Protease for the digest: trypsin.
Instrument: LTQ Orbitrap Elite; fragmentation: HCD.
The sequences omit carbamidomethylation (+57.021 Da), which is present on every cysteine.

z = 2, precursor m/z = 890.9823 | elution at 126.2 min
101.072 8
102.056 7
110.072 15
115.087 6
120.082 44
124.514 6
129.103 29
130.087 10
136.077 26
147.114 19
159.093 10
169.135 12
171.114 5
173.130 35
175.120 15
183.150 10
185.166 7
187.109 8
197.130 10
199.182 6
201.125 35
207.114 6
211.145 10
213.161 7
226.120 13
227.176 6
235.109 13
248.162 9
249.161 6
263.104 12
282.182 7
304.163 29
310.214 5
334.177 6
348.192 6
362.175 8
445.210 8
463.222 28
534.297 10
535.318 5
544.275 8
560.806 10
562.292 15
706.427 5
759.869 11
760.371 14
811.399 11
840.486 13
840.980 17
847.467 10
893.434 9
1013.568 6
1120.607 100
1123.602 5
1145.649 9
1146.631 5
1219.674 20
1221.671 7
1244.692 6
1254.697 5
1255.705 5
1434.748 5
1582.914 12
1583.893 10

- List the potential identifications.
  SLFDVVPLVTYKDER [near certain, 99%]

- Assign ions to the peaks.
  y(1) 175.120 | y(2) 304.163 | y(6) 811.399 | y(9) 1120.607 | y(9)++ 560.806 | y(10) 1219.674 | y(14)++ 847.467 | b(2) 201.125 | b(3) 348.192 | b(4) 463.222 | b(5) 562.292 | y(7)-NH3 893.434 | b(4)-H2O 445.210 | b(5)-H2O 544.275 | a(2) 173.130 | a(5) 534.297 | VP-CO internal 169.135 | PL-CO internal 183.150 | LV-CO internal 185.166 | VP internal 197.130 | PL internal 211.145 | LV internal 213.161 | FD-CO internal 235.109 | FD internal 263.104 | VPL internal 310.214 | FDV internal 362.175 | immonium E 102.056 | immonium F 120.082 | immonium Y 136.077